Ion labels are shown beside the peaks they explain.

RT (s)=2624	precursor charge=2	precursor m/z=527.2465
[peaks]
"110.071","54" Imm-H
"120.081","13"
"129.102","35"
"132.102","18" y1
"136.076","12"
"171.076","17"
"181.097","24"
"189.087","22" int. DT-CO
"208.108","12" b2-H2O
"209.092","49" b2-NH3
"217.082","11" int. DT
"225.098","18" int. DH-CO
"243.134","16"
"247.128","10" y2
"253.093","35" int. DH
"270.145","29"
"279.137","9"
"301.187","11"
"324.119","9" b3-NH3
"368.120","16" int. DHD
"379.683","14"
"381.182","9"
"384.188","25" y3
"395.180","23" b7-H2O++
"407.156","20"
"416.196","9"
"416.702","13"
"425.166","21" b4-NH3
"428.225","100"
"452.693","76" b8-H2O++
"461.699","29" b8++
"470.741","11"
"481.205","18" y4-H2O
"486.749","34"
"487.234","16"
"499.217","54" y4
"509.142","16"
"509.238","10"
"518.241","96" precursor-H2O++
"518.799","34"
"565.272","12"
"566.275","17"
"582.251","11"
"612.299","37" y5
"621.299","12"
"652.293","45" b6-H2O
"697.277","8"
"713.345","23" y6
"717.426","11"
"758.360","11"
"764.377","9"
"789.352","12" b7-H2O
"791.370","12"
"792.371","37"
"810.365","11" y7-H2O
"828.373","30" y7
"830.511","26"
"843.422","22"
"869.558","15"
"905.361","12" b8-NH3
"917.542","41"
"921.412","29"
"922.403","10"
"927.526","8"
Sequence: QPDTIDHDL - confident, 99%
Molecular formula: C44H68N12O18
Monoisotopic mass: 1052.4775 Da
Explained intensity: 51%
Cleavages seen: 7 of 8
Protein match: Complement factor D (CFD, P00746)
Organism: Homo sapiens
Observed mass: 1052.478 Da
Order not shown by the fragments: Q1-P2

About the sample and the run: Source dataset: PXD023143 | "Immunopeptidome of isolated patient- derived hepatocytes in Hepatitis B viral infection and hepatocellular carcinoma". The material is from Homo sapiens. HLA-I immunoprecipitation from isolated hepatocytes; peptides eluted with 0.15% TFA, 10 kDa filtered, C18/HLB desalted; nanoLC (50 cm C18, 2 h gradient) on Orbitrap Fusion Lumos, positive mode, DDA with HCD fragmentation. Sample conditions: extract: HLA-I bound peptides (immunoprecipitation). No digest: the peptides were measured without adding a protease. The spectra come from Orbitrap Fusion Lumos, and fragmentation was by HCD.